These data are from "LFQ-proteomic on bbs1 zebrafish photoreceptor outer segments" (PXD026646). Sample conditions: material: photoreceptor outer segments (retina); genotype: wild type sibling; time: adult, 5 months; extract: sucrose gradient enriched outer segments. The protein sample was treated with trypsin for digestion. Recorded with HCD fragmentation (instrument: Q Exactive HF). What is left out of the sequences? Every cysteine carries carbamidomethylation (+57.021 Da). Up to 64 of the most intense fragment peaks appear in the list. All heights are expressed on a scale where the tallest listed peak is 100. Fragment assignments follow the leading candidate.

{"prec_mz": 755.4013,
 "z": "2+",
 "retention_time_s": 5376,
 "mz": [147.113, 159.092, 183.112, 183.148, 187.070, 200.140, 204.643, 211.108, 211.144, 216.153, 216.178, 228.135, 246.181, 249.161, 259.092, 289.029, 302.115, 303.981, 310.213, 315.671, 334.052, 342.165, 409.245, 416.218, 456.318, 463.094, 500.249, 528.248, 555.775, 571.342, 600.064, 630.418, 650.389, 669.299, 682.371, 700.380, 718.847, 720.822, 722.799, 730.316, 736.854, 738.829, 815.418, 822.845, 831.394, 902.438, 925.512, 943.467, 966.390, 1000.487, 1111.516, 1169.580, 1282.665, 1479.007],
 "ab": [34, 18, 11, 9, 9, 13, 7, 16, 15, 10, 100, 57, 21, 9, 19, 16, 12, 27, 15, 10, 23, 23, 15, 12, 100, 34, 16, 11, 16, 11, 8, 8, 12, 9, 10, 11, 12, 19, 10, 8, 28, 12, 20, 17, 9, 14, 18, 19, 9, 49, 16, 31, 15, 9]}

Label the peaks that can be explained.
- y1, 147.11
- a2, 200.14
- b2-17, 211.11
- b2, 228.14
- y2, 246.18
- y3, 409.25
- y5, 650.39
- y7, 925.51
- y9, 1169.58
- y10, 1282.67

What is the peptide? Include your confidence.
LNLDEFQQLYVK (very strong, 99%)

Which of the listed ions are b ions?
b2.